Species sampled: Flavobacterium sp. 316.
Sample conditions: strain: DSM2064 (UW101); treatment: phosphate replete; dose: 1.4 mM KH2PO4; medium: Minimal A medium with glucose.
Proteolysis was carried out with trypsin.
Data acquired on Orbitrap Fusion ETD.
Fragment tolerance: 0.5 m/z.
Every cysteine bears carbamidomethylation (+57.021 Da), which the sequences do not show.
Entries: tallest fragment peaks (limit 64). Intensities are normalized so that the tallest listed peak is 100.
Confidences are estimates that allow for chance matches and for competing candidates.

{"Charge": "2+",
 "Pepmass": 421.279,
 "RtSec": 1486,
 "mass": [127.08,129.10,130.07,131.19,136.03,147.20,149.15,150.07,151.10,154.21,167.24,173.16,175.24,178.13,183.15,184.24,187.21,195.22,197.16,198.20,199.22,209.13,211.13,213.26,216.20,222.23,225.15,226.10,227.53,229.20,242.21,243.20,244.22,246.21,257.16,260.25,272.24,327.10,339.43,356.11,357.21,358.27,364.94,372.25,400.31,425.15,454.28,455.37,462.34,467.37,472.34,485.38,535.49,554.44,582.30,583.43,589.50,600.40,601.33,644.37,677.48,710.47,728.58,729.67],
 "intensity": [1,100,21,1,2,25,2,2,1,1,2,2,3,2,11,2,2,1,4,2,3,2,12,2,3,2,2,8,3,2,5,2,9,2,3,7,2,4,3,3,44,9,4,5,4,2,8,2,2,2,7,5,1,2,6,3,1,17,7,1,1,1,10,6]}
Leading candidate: KLDPKIK (40%) or KIDPKLK (40%) or KLDLPKK (10%) or LKDPKIK (5%)
Ion assignments (best match):
- y1-H2O, 129.10
- y1, 147.20
- y2, 260.25
- b3, 357.21
- b3 M+1, 358.27
- b4, 454.28
- b4 M+1, 455.37
- y4-H2O, 467.37
- y4, 485.38
- y5, 600.40
- y5 M+1, 601.33